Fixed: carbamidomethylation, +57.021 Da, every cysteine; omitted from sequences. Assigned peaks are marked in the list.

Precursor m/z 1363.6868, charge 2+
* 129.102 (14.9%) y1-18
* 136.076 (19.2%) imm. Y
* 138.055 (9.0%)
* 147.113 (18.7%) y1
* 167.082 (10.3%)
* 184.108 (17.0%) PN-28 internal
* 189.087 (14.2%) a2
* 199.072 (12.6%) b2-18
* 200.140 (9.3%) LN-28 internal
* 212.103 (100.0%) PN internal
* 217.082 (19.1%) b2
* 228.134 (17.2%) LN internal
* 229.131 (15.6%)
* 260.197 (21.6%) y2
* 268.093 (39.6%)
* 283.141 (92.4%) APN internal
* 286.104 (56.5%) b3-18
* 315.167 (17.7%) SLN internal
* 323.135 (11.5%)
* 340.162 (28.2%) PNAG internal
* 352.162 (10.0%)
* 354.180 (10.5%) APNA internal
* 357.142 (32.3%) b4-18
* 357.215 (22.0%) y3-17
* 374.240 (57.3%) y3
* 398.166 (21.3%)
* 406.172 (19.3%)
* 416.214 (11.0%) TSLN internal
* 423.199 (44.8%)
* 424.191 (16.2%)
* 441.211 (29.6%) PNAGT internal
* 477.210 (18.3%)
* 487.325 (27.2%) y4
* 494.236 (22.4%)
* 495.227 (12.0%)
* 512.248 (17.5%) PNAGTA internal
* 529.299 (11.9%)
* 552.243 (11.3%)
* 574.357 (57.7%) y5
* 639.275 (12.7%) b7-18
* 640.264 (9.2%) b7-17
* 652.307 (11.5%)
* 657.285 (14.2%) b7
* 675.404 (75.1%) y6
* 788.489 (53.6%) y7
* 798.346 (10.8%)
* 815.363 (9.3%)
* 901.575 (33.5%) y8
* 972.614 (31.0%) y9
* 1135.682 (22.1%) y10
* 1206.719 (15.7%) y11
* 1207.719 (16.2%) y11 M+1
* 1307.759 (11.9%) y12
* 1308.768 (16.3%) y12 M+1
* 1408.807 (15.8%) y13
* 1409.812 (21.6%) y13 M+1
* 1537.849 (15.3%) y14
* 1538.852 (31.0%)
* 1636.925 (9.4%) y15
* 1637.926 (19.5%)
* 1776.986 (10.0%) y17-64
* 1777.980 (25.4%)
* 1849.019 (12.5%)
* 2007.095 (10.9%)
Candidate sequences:
- DTSAPNAGTAGM[+15.9949]VETTAYALLTSLNLK, 99%
PTMs: oxidation on M12; Calculated mass: 2725.3480 Da; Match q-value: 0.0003; Observed mass: 2725.359 Da; Order taken from the database: D1-T2, S3-A7, G8-M12

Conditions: Protease used: trypsin. Setup: Q Exactive, HCD.